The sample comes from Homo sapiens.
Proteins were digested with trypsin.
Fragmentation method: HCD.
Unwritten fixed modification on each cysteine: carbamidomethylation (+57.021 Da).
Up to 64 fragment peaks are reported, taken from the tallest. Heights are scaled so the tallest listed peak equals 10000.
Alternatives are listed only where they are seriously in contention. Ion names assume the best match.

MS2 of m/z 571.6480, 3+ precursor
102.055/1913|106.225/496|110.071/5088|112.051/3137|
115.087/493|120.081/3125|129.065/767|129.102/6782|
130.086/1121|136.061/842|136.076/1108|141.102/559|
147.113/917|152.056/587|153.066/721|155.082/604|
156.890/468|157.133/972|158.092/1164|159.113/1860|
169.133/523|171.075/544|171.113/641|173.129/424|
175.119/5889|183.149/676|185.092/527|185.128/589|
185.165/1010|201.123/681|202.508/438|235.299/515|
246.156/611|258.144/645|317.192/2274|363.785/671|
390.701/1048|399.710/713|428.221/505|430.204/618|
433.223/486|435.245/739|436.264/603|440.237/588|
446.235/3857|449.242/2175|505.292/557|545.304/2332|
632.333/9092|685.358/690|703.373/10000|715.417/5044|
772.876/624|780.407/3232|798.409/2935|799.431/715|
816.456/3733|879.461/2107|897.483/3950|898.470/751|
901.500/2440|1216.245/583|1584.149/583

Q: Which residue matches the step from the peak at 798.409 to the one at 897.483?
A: Gap 99.074: valine (V), residue mass 99.068.

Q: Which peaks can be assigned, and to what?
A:
- y1, 175.12
- y2, 246.16
- y3, 317.19
- y4, 446.24
- y5, 545.30
- y6, 632.33
- y7, 703.37
- y8, 816.46
- b4, 436.26
- b8, 798.41
- b8²⁺, 399.71
- b9, 897.48
- b9²⁺, 449.24
- y1-NH3, 158.09
- y4-H2O, 428.22
- y7-H2O, 685.36
- y8-NH3, 799.43
- b3-H2O²⁺, 141.10
- b5-H2O, 505.29
- b8-H2O, 780.41
- b8-H2O²⁺, 390.70
- b9-H2O, 879.46
- b9-H2O²⁺, 440.24
- LA-CO internal, 157.13
- GI internal, 171.11
- TV-CO internal, 173.13
- LA internal, 185.13
- TV internal, 201.12
- ASV internal, 258.14
- E immonium, 102.06
- H immonium, 110.07

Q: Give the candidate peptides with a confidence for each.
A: KGIHSSSTVLASVEAAR, confident

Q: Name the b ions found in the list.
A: b4, b8 and b9.

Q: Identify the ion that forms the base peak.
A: At m/z 703.373 the ion is y7, which denotes the last 7 residues (ASVEAAR), charge 1+.

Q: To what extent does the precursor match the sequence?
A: Using the theoretical m/z of 571.6478, one obtains an error of +0.3 ppm.

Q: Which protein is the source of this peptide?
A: Transcription factor Sp3 (SP3, Q02447), residues 707 to 723.